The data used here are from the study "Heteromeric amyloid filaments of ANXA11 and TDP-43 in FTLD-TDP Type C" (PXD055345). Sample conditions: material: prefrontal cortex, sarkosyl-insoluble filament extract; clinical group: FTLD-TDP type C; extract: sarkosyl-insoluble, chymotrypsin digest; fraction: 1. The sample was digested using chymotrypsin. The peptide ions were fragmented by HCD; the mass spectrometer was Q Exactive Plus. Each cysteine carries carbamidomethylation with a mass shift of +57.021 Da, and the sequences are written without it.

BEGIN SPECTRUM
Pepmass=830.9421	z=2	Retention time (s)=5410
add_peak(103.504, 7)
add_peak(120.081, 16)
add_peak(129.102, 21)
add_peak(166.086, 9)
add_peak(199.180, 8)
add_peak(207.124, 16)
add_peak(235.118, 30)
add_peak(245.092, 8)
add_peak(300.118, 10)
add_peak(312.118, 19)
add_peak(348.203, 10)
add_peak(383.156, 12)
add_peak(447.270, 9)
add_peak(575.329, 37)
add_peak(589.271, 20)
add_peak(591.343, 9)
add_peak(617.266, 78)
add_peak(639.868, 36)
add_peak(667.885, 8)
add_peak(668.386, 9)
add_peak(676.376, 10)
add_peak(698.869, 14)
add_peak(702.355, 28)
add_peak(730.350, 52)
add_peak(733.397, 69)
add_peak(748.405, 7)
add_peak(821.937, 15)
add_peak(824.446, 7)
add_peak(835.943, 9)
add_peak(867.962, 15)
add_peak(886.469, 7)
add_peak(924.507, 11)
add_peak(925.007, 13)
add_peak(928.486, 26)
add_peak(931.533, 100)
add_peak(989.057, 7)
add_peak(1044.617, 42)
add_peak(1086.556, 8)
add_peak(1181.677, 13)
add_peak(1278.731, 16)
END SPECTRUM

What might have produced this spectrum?
(-17.03)-QAEAPHIVVGTPGRVF, almost certain

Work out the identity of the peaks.
  120.081 F immonium
  166.086 y1+
  207.124 internal PH-CO
  235.118 internal PH
  312.118 b3+
  348.203 internal PHI
  383.156 b4+
  447.270 internal PHIV
  575.329 y5+
  589.271 a6+
  591.343 y11++
  617.266 b6+
  639.868 y12++
  676.376 y6+
  698.869 b14++
  702.355 a7+
  730.350 b7+
  733.397 y7+
  748.405 b15++
  821.937 precursor-H2O++
  928.486 b9+
  931.533 y9+
  1044.617 y10+
  1086.556 b11+
  1181.677 y11+
  1278.731 y12+

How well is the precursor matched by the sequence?
Theoretical m/z 830.9439; mass error -2.2 ppm.

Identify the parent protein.
Eukaryotic initiation factor 4A-II (EIF4A2, Q14240), residues 149 to 164.

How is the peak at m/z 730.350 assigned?
The m/z 730.350 peak is b7+, meaning the first 7 residues (QAEAPHI), charge 1+.

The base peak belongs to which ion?
m/z: 931.533 | Ion: y9+ | Description: the last 9 residues (VVGTPGRVF), charge 1+